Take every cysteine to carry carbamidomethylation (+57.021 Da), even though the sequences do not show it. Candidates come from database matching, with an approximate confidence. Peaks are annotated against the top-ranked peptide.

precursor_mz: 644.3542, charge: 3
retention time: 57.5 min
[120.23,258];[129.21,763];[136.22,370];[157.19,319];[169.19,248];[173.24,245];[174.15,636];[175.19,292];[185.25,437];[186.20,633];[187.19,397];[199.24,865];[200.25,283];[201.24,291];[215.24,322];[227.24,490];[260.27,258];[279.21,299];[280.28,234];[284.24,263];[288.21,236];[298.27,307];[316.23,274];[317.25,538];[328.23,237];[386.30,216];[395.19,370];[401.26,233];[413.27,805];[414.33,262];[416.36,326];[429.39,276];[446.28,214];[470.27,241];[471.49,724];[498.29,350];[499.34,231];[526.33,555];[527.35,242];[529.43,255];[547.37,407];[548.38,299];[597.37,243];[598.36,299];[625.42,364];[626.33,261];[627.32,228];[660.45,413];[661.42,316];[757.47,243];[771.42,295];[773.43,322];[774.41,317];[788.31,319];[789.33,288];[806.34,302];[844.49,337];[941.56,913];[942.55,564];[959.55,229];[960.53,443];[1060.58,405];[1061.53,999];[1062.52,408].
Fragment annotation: 260.27 y2; 317.25 y3; 416.36 y4; 529.43 y5; 757.47 y7; 844.49 y8; 941.56 y9; 471.49 y9(2+); 806.34 b7; 942.55 y9 M+1
Match: W[Trp->Kynurenin]KEGEATLAPSLDLVGKI [less likely]
Measured neutral mass: 1930.041 Da

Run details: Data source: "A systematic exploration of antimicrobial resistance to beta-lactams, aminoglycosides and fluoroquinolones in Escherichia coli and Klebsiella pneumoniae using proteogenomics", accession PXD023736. This sample is of Escherichia coli origin. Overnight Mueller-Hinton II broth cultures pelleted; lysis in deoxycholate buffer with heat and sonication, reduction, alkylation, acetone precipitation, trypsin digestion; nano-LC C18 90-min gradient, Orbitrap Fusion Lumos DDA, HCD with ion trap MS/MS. Conditions of this sample: material: cell pellet; medium: Mueller-Hinton II broth; time: overnight culture. Peptides were generated by digestion with trypsin. MS instrument: Orbitrap Fusion Lumos | fragmentation: HCD. Low-resolution MS/MS; allow 0.5 m/z on fragment masses.